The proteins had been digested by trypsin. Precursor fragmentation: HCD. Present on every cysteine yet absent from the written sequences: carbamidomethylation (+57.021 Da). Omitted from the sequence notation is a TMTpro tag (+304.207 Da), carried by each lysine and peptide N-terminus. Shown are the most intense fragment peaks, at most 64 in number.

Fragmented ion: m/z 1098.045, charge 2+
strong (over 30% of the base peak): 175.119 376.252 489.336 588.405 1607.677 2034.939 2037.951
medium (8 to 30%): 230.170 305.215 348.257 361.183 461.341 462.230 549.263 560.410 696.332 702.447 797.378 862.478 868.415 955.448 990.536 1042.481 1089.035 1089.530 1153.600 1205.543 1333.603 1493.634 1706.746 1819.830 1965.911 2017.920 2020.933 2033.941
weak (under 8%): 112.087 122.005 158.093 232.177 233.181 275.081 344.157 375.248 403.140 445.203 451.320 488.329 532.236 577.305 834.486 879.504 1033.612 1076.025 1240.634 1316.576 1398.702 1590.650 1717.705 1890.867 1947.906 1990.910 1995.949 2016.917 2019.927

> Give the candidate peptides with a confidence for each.
ALVNCQYSSATFSTGER
Probability: 99%

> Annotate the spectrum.
imm R-17 112.087 | y1-17 158.093 | y1 175.119 | internal NC 275.081 | intact tag 305.215 | y3-17 344.157 | a1 348.257 | y3 361.183 | b1 376.252 | internal NCQ 403.140 | y4-17 445.203 | a2 461.341 | y4 462.230 | b2 489.336 | y5-17 532.236 | y5 549.263 | a3 560.410 | b3 588.405 | y6 696.332 | b4 702.447 | y7 797.378 | a5 834.486 | b5 862.478 | y8 868.415 | y9 955.448 | b6 990.536 | y10 1042.481 | parent-18(2+) 1089.035 | parent-17(2+) 1089.530 | b7 1153.600 | y11 1205.543 | b8 1240.634 | y12-17 1316.576 | y12 1333.603 | b10 1398.702 | y13 1493.634 | y14-17 1590.650 | y14 1607.677 | y15 1706.746 | y16 1819.830

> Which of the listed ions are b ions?
b1, b2, b3, b4, b5, b6, b7, b8 and b10.